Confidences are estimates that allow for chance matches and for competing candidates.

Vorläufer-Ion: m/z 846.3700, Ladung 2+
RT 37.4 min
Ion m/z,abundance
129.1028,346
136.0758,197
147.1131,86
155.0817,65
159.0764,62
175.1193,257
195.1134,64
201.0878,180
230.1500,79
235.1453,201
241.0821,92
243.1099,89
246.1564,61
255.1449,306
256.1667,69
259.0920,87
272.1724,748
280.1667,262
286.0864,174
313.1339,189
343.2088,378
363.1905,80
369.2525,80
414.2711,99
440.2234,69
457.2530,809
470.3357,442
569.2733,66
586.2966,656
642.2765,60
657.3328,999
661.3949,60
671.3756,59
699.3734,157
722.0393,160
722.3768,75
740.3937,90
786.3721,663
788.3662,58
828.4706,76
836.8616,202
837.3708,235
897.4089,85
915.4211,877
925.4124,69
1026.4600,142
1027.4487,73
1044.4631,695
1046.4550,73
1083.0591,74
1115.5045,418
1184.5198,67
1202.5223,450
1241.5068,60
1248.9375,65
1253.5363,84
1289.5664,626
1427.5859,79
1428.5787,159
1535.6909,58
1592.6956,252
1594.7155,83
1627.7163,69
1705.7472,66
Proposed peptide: [Acetyl]-TC[Carbamidomethyl]VSSAEEEAENAPR
Reliability: 0.99
Calculated monoisotopic mass: 1690.7104 Da | Bond coverage: 12 of 14 | Source protein: Ephrin type-A receptor 7 (EPHA7, Q15375) | Position in protein: 233-247 | Taxon: Homo sapiens | Observed mass: 1690.725 Da
Matched peaks: 159.0764 (internal SA); 175.1193 (y1); 201.0878 (internal AE); 241.0821 (internal EE-H2O); 255.1449 (y2-NH3); 259.0920 (internal EE); 272.1724 (y2); 286.0864 (b2-H2O); 343.2088 (y3); 440.2234 (y4-NH3); 457.2530 (y4); 569.2733 (y5-NH3); 586.2966 (y5); 657.3328 (y6); 786.3721 (y7); 897.4089 (y8-H2O); 915.4211 (y8); 1026.4600 (y9-H2O); 1044.4631 (y9); 1115.5045 (y10); 1184.5198 (y11-H2O); 1202.5223 (y11); 1289.5664 (y12)

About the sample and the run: The biological material was derived from Homo sapiens. For these spectra the fragmentation method was HCD.